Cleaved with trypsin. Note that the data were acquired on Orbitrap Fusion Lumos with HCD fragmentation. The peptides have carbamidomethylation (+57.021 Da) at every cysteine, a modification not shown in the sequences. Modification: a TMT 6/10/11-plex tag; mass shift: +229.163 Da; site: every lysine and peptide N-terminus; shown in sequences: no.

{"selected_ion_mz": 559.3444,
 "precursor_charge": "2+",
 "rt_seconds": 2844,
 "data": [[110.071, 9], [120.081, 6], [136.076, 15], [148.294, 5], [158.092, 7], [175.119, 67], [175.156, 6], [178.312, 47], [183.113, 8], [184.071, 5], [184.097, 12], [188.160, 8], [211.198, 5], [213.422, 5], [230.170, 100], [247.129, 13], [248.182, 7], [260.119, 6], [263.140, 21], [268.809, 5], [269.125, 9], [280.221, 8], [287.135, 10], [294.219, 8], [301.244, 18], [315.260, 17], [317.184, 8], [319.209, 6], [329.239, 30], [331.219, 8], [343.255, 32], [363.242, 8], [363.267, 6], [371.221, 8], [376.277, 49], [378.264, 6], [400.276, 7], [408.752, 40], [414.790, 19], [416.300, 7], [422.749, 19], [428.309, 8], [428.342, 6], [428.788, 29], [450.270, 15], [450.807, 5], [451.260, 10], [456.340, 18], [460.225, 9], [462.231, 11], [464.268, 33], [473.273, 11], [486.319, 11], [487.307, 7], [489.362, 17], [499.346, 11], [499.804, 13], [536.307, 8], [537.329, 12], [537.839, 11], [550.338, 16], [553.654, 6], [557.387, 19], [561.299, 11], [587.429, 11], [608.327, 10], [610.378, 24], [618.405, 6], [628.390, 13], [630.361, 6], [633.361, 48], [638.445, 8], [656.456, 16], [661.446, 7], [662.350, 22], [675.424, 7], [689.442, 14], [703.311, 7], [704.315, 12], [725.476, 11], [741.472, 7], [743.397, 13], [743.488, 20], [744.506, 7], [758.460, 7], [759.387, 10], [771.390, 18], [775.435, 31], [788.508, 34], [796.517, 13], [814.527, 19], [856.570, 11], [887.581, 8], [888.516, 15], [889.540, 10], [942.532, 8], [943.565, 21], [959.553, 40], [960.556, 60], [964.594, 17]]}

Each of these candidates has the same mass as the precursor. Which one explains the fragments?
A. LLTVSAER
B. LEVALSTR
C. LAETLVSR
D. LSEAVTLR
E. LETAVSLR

Option A. b and y ions with a match: 12 for A, 4 for B, 4 for C, 5 for D and 4 for E.

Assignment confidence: very high
Fragment annotation:
* 230.17 = whole tag
* 175.12 = y1
* 343.26 = b1
* 775.44 = y7
* 662.35 = y6
* 943.57 = b7
* 743.49 = b5
* 557.39 = b3
* 814.53 = b6
* 456.34 = b2
* 315.26 = a1
* 550.34 = precursor-H2O++
* 656.46 = b4
* 796.52 = b6-H2O
* 725.48 = b5-H2O
* 462.23 = y4
* 561.30 = y5
* 287.14 = y2-NH3
* 638.45 = b4-H2O
* 158.09 = y1-NH3
* 428.34 = a2